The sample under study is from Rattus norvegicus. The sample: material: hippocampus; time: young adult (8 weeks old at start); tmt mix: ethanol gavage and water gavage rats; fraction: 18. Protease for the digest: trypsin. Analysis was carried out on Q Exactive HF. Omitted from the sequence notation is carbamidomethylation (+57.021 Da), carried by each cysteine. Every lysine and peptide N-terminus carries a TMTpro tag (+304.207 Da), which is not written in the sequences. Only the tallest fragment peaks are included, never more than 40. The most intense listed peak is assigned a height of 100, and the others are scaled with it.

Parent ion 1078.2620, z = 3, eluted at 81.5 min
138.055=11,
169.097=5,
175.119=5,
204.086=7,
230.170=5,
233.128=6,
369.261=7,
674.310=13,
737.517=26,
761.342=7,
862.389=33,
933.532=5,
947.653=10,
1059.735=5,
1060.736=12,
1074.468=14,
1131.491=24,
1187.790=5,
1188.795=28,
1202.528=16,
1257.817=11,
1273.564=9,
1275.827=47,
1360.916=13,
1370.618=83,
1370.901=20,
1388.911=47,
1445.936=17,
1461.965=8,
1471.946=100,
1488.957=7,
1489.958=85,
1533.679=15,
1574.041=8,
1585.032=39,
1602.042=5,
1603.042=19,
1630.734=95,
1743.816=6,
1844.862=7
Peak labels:
175.12: y1 +R
674.31: y6
761.34: y7 +S
862.39: y8 +T
1074.47: y10 +PD
1131.49: y11 +G
1202.53: y12 +A
1273.56: y13 +A
1370.62: y14 +P
1533.68: y15 +Y
1630.73: y16 +P
1743.82: y17 +L
1844.86: y18 +T
737.52: b1 +K
369.26: b1^2
947.65: b3 +PL
1060.74: b4 +L
1188.80: b5 +Q
1275.83: b6 +S
1388.91: b7 +L
1489.96: b8 +T
1603.04: b9 +L
1257.82: b6-H2O
1370.90: b7-H2O
1471.95: b8-H2O
1585.03: b9-H2O
1360.92: a7
1461.97: a8
169.10: internal-PA
Ranking:
* KPLLQSLTLPYPAAGPDTSPGESER - 0.99
Theoretical neutral mass: 3231.7636 Da | Precursor mass error: +0.2 ppm | Bond coverage: 18 of 24 | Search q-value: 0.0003 | Residues the ladder does not order: P2-L3, P16-D17, P20-E24